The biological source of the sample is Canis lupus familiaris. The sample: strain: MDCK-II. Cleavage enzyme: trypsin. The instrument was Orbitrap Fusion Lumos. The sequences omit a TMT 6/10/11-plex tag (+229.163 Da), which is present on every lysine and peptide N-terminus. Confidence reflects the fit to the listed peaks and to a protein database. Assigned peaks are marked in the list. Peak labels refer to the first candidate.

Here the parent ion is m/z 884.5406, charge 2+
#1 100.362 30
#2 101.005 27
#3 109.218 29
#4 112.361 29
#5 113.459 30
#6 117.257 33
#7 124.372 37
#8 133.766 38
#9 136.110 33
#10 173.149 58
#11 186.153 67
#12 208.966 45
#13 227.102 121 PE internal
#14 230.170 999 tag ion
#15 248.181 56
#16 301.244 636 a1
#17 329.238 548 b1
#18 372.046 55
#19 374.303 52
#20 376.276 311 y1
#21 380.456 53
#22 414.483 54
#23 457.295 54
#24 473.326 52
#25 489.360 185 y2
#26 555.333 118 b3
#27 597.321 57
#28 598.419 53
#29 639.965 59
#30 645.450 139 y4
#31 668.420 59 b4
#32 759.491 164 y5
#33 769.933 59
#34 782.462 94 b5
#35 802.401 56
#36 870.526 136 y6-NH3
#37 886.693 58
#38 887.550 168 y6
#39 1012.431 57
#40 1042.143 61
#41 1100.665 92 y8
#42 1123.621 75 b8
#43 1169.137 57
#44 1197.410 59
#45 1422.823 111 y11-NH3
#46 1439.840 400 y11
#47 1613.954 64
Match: VPELNVQNGVLK [0.99]
Modifications: only the fixed ones
Chemical formula: C74[13C]8H140N18[15N]2O22
Monoisotopic mass: 1767.0660 Da
Precursor error: +0.4 ppm
Explained intensity: 75%
Cleavages seen: 9 of 11
Precursor neutral mass: 1767.067 Da
Order not shown by the fragments: P2-E3, G9-V10